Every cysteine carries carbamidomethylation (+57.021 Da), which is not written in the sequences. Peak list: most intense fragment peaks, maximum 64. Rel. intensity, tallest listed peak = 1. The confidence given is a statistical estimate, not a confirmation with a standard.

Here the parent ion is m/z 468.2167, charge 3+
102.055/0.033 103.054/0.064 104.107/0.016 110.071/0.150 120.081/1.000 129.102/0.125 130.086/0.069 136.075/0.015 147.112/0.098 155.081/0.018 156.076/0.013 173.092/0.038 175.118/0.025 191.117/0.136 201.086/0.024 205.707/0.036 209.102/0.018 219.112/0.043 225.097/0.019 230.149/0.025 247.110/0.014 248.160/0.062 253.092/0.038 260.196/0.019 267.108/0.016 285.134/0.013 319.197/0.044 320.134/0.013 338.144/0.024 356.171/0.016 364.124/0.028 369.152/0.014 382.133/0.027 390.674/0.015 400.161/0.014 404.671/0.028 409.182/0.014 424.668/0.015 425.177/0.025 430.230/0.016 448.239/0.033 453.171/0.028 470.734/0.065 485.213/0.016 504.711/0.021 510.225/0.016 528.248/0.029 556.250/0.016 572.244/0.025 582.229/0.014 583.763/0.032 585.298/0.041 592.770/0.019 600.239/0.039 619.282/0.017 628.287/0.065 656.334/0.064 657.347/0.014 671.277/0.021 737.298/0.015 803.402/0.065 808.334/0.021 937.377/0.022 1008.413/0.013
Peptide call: FAEDHFAHEATK
How sure: 0.99
Mods: none; Molecular formula: C63H87N17O20; Calculated monoisotopic mass: 1401.6313 Da; Mass error: -2.2 ppm; Share of listed intensity explained: 85%; Bonds covered: 11 of 11; Protein match: Spectrin alpha chain, erythrocytic 1 (Spta1, P08032); Residues: 117-128; Measured neutral mass: 1401.628 Da
Matched peaks:
102.055/0.033[immonium E] 103.054/0.064[unassigned] 104.107/0.016[unassigned] 110.071/0.150[immonium H] 120.081/1.000[immonium F] 129.102/0.125[y1-H2O+] 130.086/0.069[y1-NH3+] 136.075/0.015[unassigned] 147.112/0.098[y1+] 155.081/0.018[internal AT-H2O] 156.076/0.013[unassigned] 173.092/0.038[internal AT] 175.118/0.025[unassigned] 191.117/0.136[a2+] 201.086/0.024[internal AE] 205.707/0.036[unassigned] 209.102/0.018[internal AH] 219.112/0.043[b2+] 225.097/0.019[internal DH-CO] 230.149/0.025[y2-H2O+] 247.110/0.014[unassigned] 248.160/0.062[y2+] 253.092/0.038[internal DH] 260.196/0.019[unassigned] 267.108/0.016[internal HE] 285.134/0.013[internal HF] 319.197/0.044[y3+] 320.134/0.013[internal AHE-H2O] 338.144/0.024[internal AHE] 356.171/0.016[internal HFA] 364.124/0.028[internal EDH-H2O] 369.152/0.014[unassigned] 382.133/0.027[internal EDH] 390.674/0.015[unassigned] 400.161/0.014[internal DHF] 404.671/0.028[unassigned] 409.182/0.014[internal AHEA] 424.668/0.015[unassigned] 425.177/0.025[unassigned] 430.230/0.016[y4-H2O+] 448.239/0.033[y4+] 453.171/0.028[internal AEDH] 470.734/0.065[y8++] 485.213/0.016[internal FAHE] 504.711/0.021[unassigned] 510.225/0.016[unassigned] 528.248/0.029[y9++] 556.250/0.016[unassigned] 572.244/0.025[a5+] 582.229/0.014[b5-H2O+] 583.763/0.032[y10-H2O++] 585.298/0.041[y5+] 592.770/0.019[y10++] 600.239/0.039[b5+] 619.282/0.017[y11-H2O++] 628.287/0.065[y11++] 656.334/0.064[y6+] 657.347/0.014[unassigned] 671.277/0.021[unassigned] 737.298/0.015[unassigned] 803.402/0.065[y7+] 808.334/0.021[unassigned] 937.377/0.022[unassigned] 1008.413/0.013[unassigned]

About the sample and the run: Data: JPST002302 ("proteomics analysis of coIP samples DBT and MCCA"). The sample is from Mus musculus. The sample: genotype: wild type; treatment: anti-MCCA antibody pull-down. The protease used was trypsin. The spectra come from Q Exactive, and fragmentation was by HCD.